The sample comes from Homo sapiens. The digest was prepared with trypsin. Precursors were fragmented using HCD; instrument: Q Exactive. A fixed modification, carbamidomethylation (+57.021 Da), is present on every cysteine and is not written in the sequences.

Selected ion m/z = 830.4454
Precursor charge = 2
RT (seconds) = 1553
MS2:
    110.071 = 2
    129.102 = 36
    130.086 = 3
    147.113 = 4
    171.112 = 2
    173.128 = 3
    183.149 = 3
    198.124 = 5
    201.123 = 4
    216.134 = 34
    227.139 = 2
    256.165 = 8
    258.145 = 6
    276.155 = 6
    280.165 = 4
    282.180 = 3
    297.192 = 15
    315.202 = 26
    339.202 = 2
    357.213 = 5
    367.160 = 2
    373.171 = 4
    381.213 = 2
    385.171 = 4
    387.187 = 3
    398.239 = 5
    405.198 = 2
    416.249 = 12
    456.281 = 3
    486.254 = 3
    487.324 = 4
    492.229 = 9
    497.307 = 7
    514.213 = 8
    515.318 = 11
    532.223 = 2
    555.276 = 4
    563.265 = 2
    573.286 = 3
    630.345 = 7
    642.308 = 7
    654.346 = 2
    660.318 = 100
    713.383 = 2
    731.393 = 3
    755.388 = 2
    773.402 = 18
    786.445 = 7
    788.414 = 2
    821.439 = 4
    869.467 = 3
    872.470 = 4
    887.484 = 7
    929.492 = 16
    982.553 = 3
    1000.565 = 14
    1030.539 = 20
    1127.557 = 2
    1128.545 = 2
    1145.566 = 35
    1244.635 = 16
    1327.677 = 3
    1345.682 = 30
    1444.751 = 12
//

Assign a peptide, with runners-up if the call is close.
SKVTVDTGVIPASEEK
Posterior probability: 99%

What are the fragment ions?
129.10 y1-H2O, 130.09 y1-NH3, 147.11 y1, 173.13 int VT-CO, 198.12 b2-H2O, 201.12 int VT, 216.13 b2, 258.15 y2-H2O, 276.16 y2, 282.18 int IPA, 297.19 b3-H2O, 315.20 b3, 373.17 int VDTG, 385.17 int PASE, 387.19 y3-H2O, 398.24 b4-H2O, 405.20 y3, 416.25 b4, 487.32 a5, 492.23 y4, 497.31 b5-H2O, 514.21 int PASEE, 515.32 b5, 563.27 y5, 573.29 y11(2+), 630.35 b6, 642.31 y6-H2O, 660.32 y6, 713.38 b7-H2O, 731.39 b7, 755.39 y7-H2O, 773.40 y7, 788.41 b8, 821.44 precursor-H2O(2+), 869.47 b9-H2O, 872.47 y8, 887.48 b9, 929.49 y9, 982.55 b10-H2O, 1000.57 b10, 1030.54 y10, 1127.56 y11-H2O, 1128.55 y11-NH3, 1145.57 y11, 1244.64 y12, 1327.68 y13-H2O, 1345.68 y13, 1444.75 y14

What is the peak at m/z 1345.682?
The ion observed at m/z 1345.682 is y13. It represents the last 13 residues (TVDTGVIPASEEK), charge 1+.

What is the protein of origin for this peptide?
Eukaryotic translation initiation factor 5B (EIF5B, O60841), residues 283 to 298.

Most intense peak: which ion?
For m/z 660.318, the assignment is y6: the last 6 residues (PASEEK), charge 1+.